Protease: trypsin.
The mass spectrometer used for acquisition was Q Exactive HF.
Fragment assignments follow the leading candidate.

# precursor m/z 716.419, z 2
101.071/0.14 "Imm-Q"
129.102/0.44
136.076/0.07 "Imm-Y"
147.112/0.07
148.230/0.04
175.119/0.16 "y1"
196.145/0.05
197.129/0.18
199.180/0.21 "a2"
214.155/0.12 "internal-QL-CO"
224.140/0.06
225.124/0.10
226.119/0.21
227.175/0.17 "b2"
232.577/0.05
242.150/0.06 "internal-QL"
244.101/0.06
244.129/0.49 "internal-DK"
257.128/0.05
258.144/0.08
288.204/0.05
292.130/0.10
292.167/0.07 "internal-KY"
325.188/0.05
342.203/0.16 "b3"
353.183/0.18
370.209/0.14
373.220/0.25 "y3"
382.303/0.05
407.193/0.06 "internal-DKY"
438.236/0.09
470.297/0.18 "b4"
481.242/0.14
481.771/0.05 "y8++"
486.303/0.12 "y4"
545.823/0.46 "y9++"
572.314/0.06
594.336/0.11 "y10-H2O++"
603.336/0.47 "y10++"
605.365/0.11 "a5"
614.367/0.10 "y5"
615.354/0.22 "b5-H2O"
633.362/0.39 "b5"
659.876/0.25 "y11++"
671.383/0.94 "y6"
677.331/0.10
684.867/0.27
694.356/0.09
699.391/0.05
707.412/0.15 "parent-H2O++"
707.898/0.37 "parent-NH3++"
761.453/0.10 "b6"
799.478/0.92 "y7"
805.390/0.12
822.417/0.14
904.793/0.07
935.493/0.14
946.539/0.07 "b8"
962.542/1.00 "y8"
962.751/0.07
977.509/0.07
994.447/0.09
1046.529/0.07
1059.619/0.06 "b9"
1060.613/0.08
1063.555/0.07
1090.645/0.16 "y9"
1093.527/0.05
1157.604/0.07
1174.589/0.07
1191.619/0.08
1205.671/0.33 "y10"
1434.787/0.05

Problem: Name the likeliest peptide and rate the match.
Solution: {"LLDKYKGQLPTR": 0.99}

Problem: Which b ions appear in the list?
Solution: b2, b3, b4, b5, b6, b8 and b9.